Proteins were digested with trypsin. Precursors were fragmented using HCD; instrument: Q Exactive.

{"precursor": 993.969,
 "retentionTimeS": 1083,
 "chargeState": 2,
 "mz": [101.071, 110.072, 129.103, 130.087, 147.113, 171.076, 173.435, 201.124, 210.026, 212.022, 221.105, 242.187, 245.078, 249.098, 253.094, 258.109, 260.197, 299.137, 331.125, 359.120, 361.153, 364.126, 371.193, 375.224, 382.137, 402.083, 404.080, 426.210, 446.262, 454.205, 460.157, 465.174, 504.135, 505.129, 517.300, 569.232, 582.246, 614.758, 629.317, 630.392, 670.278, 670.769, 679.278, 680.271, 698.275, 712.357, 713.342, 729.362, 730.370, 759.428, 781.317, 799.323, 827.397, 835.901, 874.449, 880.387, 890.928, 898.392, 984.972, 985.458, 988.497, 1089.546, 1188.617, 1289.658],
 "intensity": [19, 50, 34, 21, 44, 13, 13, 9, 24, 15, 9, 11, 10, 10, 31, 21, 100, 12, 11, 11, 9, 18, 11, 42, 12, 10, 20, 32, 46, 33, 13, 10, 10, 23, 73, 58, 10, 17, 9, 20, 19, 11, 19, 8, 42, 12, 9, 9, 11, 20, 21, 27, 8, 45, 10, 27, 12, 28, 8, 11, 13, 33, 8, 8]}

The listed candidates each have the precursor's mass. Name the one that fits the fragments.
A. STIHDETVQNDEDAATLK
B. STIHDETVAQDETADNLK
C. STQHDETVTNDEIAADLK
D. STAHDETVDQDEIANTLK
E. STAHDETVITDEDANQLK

It is C, STQHDETVTNDEIAADLK. Match counts for b and y ions: 2 for A, 2 for B, 19 for C, 2 for D and 2 for E.

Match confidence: 0.99
What each peak is: 101.071: immonium Q, 110.072: immonium H, 129.103: y1-H2O, 130.087: y1-NH3, 147.113: y1, 171.076: b2-H2O, 201.124: int. TV, 242.187: y2-H2O, 245.078: int. DE, 253.094: int. HD, 258.109: int. AAD, 260.197: y2, 299.137: b3-H2O, 331.125: int. TND, 359.120: int. NDE, 364.126: int. HDE-H2O, 371.193: int. IAAD, 375.224: y3, 382.137: int. HDE, 426.210: a4, 446.262: y4, 454.205: b4, 517.300: y5, 569.232: b5, 614.758: b11++, 670.278: b12-H2O++, 670.769: b12-NH3++, 679.278: b12++, 680.271: b6-H2O, 698.275: b6, 759.428: y7, 781.317: b7-H2O, 799.323: b7, 835.901: y15++, 874.449: y8, 880.387: b8-H2O, 890.928: y16-H2O++, 898.392: b8, 985.458: parent-NH3++, 988.497: y9, 1089.546: y10, 1188.617: y11, 1289.658: y12